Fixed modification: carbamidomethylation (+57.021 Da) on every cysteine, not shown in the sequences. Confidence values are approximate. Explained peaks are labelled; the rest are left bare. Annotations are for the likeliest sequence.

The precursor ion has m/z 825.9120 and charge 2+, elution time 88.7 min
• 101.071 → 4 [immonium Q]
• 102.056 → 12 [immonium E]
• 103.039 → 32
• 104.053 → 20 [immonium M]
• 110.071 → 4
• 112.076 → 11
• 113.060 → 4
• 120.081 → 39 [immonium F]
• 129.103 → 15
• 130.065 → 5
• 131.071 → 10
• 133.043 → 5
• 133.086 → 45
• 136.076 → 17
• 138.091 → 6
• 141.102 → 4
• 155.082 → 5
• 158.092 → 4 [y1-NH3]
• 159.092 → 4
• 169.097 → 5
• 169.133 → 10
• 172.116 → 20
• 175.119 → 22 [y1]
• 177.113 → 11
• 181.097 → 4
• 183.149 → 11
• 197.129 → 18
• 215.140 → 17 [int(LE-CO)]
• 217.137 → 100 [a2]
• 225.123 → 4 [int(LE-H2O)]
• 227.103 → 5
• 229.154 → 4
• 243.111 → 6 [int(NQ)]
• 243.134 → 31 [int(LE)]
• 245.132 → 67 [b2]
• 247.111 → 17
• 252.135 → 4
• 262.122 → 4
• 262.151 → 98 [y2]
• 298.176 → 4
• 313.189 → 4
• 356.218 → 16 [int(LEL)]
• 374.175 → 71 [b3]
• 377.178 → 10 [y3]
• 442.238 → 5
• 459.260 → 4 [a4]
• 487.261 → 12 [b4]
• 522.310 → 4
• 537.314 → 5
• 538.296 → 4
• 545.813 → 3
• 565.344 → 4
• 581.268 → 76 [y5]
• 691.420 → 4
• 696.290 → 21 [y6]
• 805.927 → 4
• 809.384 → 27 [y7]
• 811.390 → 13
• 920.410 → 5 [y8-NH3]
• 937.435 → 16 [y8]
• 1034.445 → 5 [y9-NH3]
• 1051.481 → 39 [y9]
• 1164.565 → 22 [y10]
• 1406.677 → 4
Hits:
1. MLELLNQLDGFDSR 99%
Modifications: none | Formula: C71H115N19O24S | Precursor mass error: +0.7 ppm | Cleavages seen: 11 of 13 | From protein: 26S proteasome regulatory subunit 4 (PSMC1, P62191) | Position in protein: 309-322 | Measured neutral mass: 1649.809 Da

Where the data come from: Origin (species): Homo sapiens. Recorded for this sample: material: primary macrophages; treatment: influenza A virus infection (H3N2 Udorn); time: 6 h; extract: phosphopeptide enrichment (iron affinity); method: Q Exactive positive DDA top10 HCD, 110 min gradient. Fragmented by HCD.